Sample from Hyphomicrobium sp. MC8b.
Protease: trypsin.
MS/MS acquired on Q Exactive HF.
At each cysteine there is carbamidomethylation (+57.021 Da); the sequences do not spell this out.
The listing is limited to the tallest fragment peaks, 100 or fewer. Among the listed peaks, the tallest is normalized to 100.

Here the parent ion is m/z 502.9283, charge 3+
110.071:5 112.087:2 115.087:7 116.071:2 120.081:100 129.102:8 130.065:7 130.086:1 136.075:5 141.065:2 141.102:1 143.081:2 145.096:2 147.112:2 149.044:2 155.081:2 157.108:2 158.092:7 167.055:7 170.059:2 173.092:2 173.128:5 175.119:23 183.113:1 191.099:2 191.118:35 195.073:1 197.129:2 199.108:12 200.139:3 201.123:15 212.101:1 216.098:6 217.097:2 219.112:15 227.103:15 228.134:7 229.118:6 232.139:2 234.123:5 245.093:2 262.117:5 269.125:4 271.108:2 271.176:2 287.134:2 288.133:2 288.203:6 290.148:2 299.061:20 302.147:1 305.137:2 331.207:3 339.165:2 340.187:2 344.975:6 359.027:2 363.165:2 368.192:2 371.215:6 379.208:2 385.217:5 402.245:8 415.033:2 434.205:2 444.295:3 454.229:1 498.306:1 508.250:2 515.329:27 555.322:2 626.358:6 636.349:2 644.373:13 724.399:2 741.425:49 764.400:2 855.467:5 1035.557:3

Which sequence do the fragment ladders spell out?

From precursor m/z 502.9283 and charge 3+, the neutral mass comes to 1505.763 Da.

y ladder, starting at 19.018 for water plus a proton, read from the C-terminus:
y1 175.119: +156.101 = R
y2 288.203: +113.084 = L/I
y3 402.245: +114.042 = N
y4 515.329: +113.084 = L/I
y5 644.373: +129.044 = E
y6 741.425: +97.052 = P
y7 855.467: +114.042 = N
Delta mass, final y ion to intact peptide (MH+): 651.30 = unidentified residues

With a proton (1.007) as the starting point, the b ladder from the N-terminus reads:
b2 219.112: +218.105 = a mass that would fit A + F
b3 290.148: +71.036 = A

From b 290.148, y 855.467 and the neutral mass: 362.16 = unidentified residues

So far the sequence reads {218.105}A{362.16}NPELNLR, with masses in place of the unread parts. L = Leu or Ile.

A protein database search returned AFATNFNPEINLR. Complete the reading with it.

AF weighs 218.106, for the gap of 218.105.
TNF weighs 362.159, for the gap of 362.16.
Whole peptide: calculated 1505.763 Da, measured 1505.763.

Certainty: very strong, 99%
Peak assignments:
112.087 immonium R-NH3
120.081 immonium F
145.096 internal AT-CO
155.081 internal AT-H2O
157.108 y1-H2O
158.092 y1-NH3
173.092 internal AT
175.119 y1
191.118 a2
199.108 internal PE-CO
200.139 internal IN-CO
212.101 internal NP
216.098 internal TN
219.112 b2
227.103 internal PE
228.134 internal IN
234.123 internal NF-CO
262.117 internal NF
269.125 internal ATN-H2O
271.176 y2-NH3
287.134 internal ATN
288.203 y2
290.148 b3
340.187 internal PEI
363.165 internal TNF
371.215 y6^2
385.217 y3-NH3
402.245 y3
434.205 internal FATN
454.229 internal NPEI
498.306 y4-NH3
515.329 y4
626.358 y5-H2O
644.373 y5
724.399 y6-NH3
741.425 y6
855.467 y7